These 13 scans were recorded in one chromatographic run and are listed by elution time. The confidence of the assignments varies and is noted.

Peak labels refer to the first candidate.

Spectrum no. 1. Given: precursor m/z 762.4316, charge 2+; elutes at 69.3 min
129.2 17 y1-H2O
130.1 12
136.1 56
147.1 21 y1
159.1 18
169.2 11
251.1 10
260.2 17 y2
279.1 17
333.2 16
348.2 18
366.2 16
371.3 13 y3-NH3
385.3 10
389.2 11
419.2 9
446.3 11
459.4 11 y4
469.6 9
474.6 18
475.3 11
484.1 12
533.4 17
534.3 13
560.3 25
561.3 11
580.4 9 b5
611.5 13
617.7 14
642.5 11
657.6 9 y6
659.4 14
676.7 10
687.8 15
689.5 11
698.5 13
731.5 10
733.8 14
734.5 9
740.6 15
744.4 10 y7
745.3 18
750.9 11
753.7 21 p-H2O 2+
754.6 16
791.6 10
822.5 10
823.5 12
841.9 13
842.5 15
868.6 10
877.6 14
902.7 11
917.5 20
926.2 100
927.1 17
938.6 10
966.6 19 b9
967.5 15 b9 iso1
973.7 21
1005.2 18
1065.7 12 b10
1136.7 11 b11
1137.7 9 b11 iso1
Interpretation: (fo)-RQPAVAESVVAQIK (0.50)

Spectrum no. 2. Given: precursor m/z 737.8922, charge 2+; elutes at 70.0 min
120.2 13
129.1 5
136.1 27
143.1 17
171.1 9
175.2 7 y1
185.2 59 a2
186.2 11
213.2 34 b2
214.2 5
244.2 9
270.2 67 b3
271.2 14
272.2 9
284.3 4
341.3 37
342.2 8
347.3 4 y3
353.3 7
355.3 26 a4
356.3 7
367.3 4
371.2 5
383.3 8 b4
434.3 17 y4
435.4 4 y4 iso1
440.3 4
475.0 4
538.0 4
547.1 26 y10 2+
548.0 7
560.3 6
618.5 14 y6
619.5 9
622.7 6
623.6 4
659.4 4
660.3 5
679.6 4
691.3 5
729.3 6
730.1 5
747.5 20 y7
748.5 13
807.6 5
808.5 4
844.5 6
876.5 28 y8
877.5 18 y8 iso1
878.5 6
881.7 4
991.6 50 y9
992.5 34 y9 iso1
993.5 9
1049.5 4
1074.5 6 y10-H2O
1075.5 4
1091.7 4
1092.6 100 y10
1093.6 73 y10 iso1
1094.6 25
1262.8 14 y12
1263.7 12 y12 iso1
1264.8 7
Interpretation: VIGITN(deam)EEAISTAR (0.90)
Chemical formula: C62H107N17O24
Error: +1.6 ppm

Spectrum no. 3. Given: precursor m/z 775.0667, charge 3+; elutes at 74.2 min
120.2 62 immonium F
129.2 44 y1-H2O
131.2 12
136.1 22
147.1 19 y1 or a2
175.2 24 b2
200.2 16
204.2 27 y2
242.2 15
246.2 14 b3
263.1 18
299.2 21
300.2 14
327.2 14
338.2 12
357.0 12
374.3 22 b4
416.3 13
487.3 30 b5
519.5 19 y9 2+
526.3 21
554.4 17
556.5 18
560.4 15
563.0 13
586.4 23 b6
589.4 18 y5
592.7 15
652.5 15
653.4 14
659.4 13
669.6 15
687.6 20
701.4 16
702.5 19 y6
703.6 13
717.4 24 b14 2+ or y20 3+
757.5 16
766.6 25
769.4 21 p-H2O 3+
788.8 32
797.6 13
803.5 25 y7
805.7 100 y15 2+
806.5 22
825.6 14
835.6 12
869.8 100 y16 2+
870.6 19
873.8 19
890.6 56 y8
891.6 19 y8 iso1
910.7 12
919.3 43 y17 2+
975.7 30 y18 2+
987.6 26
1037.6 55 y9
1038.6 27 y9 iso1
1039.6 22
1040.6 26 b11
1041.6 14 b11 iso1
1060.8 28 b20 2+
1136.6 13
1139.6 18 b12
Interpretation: ACAQLVKPGGDVFFSTLNRN[+0.9840]GK (0.85)

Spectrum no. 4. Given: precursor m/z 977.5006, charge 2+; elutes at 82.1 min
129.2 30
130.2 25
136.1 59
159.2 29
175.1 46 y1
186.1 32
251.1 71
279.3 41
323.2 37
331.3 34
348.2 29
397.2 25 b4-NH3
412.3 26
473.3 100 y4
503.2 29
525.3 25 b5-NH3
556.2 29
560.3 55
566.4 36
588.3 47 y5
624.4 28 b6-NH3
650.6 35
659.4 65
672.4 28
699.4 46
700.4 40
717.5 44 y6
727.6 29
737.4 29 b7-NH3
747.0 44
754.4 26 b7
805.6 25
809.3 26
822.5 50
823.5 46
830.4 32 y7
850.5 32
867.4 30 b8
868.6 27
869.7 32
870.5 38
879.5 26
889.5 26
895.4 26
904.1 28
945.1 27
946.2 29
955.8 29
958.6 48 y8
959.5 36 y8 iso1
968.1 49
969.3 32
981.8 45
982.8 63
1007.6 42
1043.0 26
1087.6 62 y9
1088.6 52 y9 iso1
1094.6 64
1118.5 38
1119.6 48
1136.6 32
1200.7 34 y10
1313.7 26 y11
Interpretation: GNNQQVLLEQLEN(deam)QGIR (0.95)
Chemical formula: C81H136N26O30
Error: -2.5 ppm

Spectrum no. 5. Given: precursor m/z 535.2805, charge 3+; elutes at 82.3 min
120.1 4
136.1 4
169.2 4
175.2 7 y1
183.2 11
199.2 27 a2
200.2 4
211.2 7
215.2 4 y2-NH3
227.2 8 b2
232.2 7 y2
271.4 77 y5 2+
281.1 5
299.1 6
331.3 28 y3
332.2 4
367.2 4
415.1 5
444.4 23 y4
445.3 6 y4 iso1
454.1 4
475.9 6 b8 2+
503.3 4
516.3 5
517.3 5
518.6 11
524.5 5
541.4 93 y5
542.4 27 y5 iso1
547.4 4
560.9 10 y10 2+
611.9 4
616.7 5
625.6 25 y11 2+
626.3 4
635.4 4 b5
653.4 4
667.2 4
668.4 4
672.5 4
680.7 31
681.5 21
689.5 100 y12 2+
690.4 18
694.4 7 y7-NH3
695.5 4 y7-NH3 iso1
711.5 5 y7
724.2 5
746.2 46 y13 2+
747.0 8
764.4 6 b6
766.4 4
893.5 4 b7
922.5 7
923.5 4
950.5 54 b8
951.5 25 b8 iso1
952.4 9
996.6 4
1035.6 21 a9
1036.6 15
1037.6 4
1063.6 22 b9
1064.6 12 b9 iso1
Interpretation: LLQEEEEGLPLVGR, carrying a sodium ion in place of a proton (+21.982 Da) at an undetermined site (0.90)

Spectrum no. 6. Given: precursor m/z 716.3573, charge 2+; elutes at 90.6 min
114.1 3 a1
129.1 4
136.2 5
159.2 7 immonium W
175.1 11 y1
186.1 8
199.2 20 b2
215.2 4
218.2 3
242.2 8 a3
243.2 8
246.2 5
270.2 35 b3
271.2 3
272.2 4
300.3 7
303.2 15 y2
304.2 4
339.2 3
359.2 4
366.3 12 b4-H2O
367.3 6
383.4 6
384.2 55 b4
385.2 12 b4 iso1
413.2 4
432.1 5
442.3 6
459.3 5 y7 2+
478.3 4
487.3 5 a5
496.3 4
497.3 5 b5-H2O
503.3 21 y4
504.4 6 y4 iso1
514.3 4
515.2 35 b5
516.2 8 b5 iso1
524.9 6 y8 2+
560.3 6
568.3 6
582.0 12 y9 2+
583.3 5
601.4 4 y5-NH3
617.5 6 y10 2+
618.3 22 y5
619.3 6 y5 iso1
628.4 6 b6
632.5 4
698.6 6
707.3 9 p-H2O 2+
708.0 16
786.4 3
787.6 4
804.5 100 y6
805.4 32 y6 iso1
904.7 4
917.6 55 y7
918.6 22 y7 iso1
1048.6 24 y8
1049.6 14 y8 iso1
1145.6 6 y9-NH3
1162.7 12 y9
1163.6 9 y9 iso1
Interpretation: (fo)-IGANMIWDAEKR (0.90)
Chemical formula: C62H98N18O19S
Error: +1.7 ppm

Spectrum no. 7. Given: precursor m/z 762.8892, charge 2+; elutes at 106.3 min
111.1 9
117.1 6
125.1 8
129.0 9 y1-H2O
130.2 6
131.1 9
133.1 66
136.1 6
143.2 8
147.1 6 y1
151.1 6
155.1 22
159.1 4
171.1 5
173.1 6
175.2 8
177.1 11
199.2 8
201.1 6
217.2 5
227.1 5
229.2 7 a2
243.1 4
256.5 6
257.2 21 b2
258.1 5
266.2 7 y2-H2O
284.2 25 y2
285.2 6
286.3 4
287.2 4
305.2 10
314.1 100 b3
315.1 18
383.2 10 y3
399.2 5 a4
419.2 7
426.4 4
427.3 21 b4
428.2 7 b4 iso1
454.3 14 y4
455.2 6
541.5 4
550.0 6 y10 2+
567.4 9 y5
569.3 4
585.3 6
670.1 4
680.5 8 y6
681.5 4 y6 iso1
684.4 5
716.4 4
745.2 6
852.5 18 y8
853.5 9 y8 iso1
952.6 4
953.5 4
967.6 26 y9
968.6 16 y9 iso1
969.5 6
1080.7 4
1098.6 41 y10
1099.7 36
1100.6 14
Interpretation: (fo)-DIGIMDGDLLAVHK (0.80)

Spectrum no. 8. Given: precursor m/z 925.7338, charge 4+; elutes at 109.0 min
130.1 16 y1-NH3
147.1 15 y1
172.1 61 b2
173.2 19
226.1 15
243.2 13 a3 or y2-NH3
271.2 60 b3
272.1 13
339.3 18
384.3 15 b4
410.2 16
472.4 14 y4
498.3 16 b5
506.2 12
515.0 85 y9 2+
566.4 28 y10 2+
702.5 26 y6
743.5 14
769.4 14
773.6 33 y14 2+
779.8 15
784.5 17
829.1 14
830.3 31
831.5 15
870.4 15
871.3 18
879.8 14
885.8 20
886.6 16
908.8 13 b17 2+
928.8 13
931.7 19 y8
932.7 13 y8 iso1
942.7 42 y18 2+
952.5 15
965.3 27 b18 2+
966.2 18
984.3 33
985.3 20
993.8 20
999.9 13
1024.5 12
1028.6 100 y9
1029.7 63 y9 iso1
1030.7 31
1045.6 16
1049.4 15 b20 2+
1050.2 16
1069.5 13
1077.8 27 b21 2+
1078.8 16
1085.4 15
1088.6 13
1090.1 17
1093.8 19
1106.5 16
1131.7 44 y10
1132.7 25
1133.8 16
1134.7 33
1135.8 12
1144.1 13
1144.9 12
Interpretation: GNVINLSLGFSHPVDHQLPAGITAECPTQTEIVLK as its M+1 isotope (0.30); else GNVIN[+0.9840]LSLGFSHPVDHQLPAGITAECPTQTEIVLK (0.25); else GNVINLSLGFSHPVDHQ[+0.9840]LPAGITAECPTQTEIVLK (0.20)

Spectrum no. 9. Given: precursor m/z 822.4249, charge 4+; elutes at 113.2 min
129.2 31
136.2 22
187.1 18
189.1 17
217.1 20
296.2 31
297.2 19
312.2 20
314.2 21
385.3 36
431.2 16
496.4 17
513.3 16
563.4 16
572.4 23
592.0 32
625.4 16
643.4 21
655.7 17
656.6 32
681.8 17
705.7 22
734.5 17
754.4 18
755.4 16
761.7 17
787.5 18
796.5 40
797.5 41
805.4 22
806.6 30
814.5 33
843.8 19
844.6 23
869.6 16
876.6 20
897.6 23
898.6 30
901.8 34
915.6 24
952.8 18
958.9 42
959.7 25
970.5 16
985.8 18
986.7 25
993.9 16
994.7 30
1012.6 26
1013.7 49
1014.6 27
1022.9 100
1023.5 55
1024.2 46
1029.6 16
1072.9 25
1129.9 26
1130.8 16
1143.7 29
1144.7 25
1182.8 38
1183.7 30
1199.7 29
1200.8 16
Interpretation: no peptide assigned

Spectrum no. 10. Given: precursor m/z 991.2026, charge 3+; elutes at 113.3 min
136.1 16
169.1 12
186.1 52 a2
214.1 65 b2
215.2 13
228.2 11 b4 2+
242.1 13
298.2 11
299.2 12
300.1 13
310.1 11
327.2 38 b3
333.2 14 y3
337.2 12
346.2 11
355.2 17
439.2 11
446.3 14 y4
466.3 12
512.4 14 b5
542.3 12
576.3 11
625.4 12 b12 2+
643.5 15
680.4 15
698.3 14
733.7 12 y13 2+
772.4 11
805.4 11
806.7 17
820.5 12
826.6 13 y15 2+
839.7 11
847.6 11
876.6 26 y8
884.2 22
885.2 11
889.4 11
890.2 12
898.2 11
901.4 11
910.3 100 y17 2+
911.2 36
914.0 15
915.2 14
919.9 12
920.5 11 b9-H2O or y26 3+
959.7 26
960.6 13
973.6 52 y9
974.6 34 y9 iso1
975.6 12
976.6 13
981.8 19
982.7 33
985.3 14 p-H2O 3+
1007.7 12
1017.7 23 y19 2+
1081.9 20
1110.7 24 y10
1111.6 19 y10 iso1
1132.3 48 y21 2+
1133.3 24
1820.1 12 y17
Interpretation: NVLQGPVTEDVPASVLQ(deam)LHPSLMVIADK (0.80); else NVLQGPVTEDVPASVLQLHPSLMVIADK as its M+1 isotope (0.10)

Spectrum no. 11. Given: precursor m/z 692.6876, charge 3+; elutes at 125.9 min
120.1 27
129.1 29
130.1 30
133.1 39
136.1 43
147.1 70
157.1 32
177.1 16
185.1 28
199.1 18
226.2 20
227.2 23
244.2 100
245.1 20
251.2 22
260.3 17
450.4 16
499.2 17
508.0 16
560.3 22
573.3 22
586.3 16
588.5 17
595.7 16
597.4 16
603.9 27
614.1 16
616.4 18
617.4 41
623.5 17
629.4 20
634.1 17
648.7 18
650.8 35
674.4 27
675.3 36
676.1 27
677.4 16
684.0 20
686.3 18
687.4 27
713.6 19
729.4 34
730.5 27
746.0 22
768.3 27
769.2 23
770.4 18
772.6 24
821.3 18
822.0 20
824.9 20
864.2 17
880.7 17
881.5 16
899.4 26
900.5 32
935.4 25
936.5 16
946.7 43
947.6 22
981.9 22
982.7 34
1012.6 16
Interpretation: no confident match

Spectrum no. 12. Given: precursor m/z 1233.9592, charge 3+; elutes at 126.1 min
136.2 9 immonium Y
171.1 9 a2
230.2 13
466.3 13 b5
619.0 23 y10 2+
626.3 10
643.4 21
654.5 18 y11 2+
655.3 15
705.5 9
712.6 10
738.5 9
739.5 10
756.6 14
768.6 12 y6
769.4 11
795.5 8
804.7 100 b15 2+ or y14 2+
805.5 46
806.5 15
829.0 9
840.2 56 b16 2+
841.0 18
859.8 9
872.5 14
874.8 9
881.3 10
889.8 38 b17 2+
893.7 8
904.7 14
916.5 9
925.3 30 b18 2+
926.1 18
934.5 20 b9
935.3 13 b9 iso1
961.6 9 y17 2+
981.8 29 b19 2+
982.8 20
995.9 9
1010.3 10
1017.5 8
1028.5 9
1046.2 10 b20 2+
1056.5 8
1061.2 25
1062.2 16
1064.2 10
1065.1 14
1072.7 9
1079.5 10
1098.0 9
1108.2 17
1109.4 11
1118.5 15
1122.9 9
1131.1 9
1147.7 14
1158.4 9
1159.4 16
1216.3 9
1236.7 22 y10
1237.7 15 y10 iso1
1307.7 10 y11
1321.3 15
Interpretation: TPPLGPQDQPDYLNAAVALETSLAPEELLNHTQR as its M+1 isotope (0.65); else TPPLGPQDQPDYLN(deam)AAVALETSLAPEELLNHTQR (0.20)

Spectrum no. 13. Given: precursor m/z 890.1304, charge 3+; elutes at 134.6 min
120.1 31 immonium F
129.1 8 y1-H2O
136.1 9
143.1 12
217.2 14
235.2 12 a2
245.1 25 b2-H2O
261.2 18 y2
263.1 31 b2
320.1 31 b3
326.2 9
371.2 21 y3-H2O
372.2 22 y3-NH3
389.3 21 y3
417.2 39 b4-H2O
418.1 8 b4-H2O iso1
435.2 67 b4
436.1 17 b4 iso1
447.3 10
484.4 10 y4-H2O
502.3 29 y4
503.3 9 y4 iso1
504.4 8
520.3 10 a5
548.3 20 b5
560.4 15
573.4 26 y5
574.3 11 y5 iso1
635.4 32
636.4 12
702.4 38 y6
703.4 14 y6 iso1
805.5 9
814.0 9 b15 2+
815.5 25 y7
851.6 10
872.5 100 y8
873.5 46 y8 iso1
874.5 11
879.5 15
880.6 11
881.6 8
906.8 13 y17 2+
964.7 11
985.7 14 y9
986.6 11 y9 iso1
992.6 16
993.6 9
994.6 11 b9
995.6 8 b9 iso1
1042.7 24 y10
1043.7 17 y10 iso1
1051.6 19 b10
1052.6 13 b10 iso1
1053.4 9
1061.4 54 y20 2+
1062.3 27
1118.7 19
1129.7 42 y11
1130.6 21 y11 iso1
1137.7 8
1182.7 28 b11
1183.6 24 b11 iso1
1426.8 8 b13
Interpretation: (fo)-SFGDIPLVHGMPFISGIGIEALQNK (0.50); else S(fo)FGDIPLVHGMPFISGIGIEALQNK (0.35)

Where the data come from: The digestion used trypsin. Which instrument and fragmentation? Orbitrap Fusion and HCD. Fragment m/z values are accurate only to about 0.5.